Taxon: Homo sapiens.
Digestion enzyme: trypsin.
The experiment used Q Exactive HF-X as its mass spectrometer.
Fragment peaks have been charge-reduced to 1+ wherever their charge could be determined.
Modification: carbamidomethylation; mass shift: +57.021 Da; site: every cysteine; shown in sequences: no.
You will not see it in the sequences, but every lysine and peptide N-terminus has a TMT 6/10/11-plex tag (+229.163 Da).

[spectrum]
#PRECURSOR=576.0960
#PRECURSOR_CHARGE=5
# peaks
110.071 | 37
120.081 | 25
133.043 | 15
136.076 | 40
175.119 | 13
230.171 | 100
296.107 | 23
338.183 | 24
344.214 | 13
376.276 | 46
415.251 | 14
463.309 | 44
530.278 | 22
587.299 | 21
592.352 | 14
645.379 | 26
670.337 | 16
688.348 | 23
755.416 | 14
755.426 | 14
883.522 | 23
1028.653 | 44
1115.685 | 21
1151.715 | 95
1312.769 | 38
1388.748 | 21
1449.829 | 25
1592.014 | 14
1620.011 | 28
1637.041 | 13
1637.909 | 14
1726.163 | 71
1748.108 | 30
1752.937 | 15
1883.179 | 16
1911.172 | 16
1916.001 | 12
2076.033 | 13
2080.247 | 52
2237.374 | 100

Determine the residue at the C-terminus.
K = lysine.

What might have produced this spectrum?
NADGTICYDSTHYKETWK 99%

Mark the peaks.
  230.171 intact tag
  376.276 y1
  136.076 Y immonium
  1312.769 y6
  110.071 H immonium
  1449.829 y7
  688.348 b5
  530.278 b3
  587.299 b4
  670.337 b5-H2O
  1752.937 y10
  133.043 C(cam) immonium
  415.251 b2
  1637.909 y9
  2076.033 y12
  344.214 b1
  1916.001 y11

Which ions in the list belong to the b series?
b1, b2, b3, b4 and b5.

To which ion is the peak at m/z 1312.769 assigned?
The peak at m/z 1312.769 is y6: the last 6 residues (YKETWK), charge 1+.

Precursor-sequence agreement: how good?
We calculate m/z 576.0957, so the error is +0.6 ppm.